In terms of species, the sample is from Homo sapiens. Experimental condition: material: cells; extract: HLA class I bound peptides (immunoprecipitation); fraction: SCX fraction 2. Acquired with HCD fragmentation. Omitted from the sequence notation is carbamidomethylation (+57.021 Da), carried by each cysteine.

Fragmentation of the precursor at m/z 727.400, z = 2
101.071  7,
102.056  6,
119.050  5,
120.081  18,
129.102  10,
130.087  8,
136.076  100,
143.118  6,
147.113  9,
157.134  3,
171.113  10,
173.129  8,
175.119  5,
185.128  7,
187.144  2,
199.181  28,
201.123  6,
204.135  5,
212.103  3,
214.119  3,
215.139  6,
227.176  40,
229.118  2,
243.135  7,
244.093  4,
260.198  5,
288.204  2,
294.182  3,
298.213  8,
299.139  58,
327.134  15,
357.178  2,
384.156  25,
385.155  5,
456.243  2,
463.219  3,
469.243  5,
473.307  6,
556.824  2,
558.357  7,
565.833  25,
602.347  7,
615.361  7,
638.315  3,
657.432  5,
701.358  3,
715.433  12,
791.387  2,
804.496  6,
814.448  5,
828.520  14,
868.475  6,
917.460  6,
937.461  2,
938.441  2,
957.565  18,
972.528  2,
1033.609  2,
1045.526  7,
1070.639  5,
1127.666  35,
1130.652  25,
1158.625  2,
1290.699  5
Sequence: YYGLQ[Deamidated]ILENVIK, 99%
Modifications: deamidation on Q5; Elemental formula: C69H108N14O20; Monoisotopic mass: 1452.7864 Da; Explained intensity: 67%; Bond coverage: 9 of 11; Protein: Exportin-1 (XPO1, O14980); Position in protein: 77-88; Taxon: Homo sapiens; Measured neutral mass: 1452.785 Da; Order not shown by the fragments: N9-V10
Interpreted peaks:
102.056 Imm-E
129.102 y1-H2O
130.087 y1-NH3
136.076 Imm-Y
143.118 internal-GL-CO
147.113 y1
171.113 internal-GL
199.181 internal-IL-CO
214.119 internal-NV
215.139 internal-LQ[Deamidated]-CO
227.176 internal-IL
243.135 internal-LQ[Deamidated]
244.093 internal-EN
260.198 y2
299.139 a2
327.134 b2
357.178 internal-LEN
384.156 b3
456.243 internal-LENV
463.219 internal-YGLQ[Deamidated]
473.307 y4
602.347 y5
715.433 y6
828.520 y7
957.565 y8
1070.639 y9
1127.666 y10